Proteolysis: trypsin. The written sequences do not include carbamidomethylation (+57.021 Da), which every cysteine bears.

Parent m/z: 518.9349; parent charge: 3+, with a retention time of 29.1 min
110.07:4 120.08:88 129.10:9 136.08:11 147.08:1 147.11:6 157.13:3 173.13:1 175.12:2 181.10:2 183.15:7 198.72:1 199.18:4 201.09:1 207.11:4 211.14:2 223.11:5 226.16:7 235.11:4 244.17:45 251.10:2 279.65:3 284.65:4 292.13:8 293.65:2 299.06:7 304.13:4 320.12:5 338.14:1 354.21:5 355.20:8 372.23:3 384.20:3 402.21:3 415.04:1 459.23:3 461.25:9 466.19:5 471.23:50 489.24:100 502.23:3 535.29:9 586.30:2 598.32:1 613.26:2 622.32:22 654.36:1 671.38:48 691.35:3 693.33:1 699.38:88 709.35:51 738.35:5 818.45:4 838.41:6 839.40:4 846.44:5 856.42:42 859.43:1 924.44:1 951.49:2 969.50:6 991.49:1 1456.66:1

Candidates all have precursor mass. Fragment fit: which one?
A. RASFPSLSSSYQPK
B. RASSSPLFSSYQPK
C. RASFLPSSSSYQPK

RASSSPLFSSYQPK, option B. b and y ions matched: 7 for A, 14 for B and 7 for C.

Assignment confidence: confident, 99%
Fragment matches: 489.24 [b5], 120.08 [immonium F], 699.38 [b7], 709.35 [y6], 471.23 [b5-H2O], 671.38 [a7], 244.17 [y2], 856.42 [y7], 622.32 [y5], 136.08 [immonium Y], 461.25 [a5], 535.29 [y4], 129.10 [y1-H2O], 355.20 [y3-NH3], 292.13 [int YQ], 226.16 [y2-H2O], 183.15 [int PL-CO], 147.11 [y1], 969.50 [y8], 838.41 [y7-H2O], 354.21 [y3-H2O], 320.12 [int SSY-H2O], 846.44 [b8], 223.11 [int SY-CO], 466.19 [int SSYQ], 207.11 [int FS-CO], 235.11 [int FS], 818.45 [a8], 284.65 [b6-H2O²⁺], 839.40 [y7-NH3], 402.21 [b4], 691.35 [y6-H2O], 372.23 [y3], 384.20 [b4-H2O], 251.10 [int SY], 211.14 [int PL], 586.30 [b6], 293.65 [b6²⁺], 951.49 [y8-H2O], 338.14 [int SSY]